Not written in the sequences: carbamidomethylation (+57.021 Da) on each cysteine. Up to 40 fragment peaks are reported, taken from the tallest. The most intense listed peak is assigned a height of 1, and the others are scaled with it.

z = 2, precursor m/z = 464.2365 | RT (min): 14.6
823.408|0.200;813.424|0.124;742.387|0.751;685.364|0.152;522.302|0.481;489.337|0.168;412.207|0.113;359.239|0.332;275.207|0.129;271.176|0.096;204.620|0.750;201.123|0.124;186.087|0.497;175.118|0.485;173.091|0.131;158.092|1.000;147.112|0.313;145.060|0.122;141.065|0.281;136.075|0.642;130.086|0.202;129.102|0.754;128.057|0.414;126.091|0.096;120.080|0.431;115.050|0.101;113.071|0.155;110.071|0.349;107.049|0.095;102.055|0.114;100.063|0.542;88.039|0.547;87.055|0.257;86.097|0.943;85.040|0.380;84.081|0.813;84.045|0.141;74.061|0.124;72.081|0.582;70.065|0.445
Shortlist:
1. NAGYYALR (0.99)
Modified residues: none | Precursor mass error: -2.8 ppm | Matched intensity: 40% | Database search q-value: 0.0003 | Protein: Pyruvate dehydrogenase phosphatase regulatory subunit, mitochondrial (Pdpr, Q7TSQ8) | Position in protein: 703-710 | Taxon: Mus musculus
Explained peaks: 86.097: immonium L/I | 87.055: a1 | 136.075: immonium Y | 158.092: a2 | 175.118: y1 | 186.087: b2 | 271.176: y2-NH3 | 359.239: y3 | 522.302: y4 | 685.364: y5 | 742.387: y6 | 813.424: y7

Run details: The origin of the sample is Mus musculus. Sample conditions: genotype: wild type; treatment: anti-MCCA antibody pull-down. Peptides were generated by digestion with trypsin. Mass spectrometer Q Exactive, fragmentation HCD.